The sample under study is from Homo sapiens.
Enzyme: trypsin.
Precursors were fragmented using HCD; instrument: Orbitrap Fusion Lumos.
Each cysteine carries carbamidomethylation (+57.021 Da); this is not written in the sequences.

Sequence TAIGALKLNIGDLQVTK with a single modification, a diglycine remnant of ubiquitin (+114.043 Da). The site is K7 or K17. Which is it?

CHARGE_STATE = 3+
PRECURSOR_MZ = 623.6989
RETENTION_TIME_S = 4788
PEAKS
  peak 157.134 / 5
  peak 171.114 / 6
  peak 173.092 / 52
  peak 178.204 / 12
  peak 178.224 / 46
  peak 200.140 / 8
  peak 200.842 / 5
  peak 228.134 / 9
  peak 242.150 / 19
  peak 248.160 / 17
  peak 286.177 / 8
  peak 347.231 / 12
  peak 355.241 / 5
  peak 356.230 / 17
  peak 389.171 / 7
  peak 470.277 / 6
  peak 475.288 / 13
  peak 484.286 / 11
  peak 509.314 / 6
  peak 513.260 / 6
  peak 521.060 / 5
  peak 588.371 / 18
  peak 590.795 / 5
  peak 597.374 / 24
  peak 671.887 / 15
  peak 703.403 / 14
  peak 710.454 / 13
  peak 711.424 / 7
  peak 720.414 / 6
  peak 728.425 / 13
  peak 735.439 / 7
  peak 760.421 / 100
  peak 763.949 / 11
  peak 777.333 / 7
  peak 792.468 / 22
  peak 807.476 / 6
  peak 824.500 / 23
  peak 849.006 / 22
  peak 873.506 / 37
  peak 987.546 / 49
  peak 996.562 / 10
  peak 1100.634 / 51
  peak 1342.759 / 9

Modified at K7: TAIGALK(gg)LNIGDLQVTK. K7 fits y7 at 760.421, y8 at 873.506 and y10 at 1100.634; the alternative, K17, fails to.

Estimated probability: 99%
Assigned peaks:
171.114: internal-IG
173.092: b2
200.140: internal-LN-28
228.134: internal-LN
242.150: internal-LQ
248.160: y2
286.177: b3
347.231: y3
356.230: internal-LK(gg)
470.277: internal-K(gg)LN
475.288: y4
484.286: internal-GALK(gg)
509.314: b6-18
588.371: y5
671.887: y11(2+)
703.403: y6
728.425: y12(2+)
760.421: y7
763.949: y13(2+)
792.468: y14(2+)
849.006: y15(2+)
873.506: y8
987.546: y9
1100.634: y10
1342.759: y11